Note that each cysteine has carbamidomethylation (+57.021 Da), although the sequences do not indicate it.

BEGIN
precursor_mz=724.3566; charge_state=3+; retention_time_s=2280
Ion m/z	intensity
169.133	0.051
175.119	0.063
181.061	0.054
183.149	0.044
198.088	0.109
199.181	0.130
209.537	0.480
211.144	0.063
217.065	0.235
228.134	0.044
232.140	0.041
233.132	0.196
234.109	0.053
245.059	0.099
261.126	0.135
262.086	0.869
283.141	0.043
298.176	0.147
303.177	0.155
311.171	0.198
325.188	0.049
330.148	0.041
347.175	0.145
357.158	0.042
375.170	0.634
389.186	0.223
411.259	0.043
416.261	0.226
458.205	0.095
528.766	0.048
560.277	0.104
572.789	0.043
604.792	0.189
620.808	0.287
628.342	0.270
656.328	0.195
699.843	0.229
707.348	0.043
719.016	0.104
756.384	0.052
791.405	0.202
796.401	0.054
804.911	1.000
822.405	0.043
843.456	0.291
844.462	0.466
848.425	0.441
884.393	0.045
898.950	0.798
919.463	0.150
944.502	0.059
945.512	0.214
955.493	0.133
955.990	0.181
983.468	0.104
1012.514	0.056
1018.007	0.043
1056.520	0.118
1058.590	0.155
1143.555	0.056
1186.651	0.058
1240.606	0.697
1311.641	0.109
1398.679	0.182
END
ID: M(ox)NITSPLSAPSHQYPDALGR (prob. 0.99)
Mass error: +0.1 ppm; Explained intensity: 68%; From protein: Tryptophan synthase beta chain (trpB, Q59992); Protein positions: 1-20; Organism: Synechocystis sp.; Neutral mass: 2170.048 Da
Fragment ions: y1 = 175.119, int(PL-28) = 183.149, b2-64 = 198.088, int(PL) = 211.144, int(NI) = 228.134, y2 = 232.140, b2-17 = 245.059, b2 = 262.086, int(SPL) = 298.176, b3-64 = 311.171, a3 = 347.175, b3-18 = 357.158, b3 = 375.170, y4 = 416.261, b4-18 = 458.205, y9^2+ = 528.766, y11^2+ = 620.808, y6 = 628.342, y12^2+ = 656.328, y13^2+ = 699.843, y14^2+ = 756.384, y7 = 791.405, y15-17^2+ = 796.401, y15^2+ = 804.911, y16^2+ = 848.425, y17^2+ = 898.950, y8 = 919.463, y18^2+ = 955.493, y18^2+ iso1 = 955.990, y19^2+ = 1012.514, y9 = 1056.520, y10 = 1143.555, y11 = 1240.606, y12 = 1311.641, y13 = 1398.679

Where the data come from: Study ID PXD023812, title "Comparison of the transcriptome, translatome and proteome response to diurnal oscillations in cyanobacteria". Sample from Synechocystis sp. PCC 6803 substr. GT-I. Sample details: strain: PCC 6803 substrain GT-I; material: cells; medium: BG-11; setting: turbidostat photobioreactor, artificial day-night light regime, 7% CO2. The sample was digested using trypsin. The mass spectrometer used was Q Exactive HF, with HCD as the fragmentation method.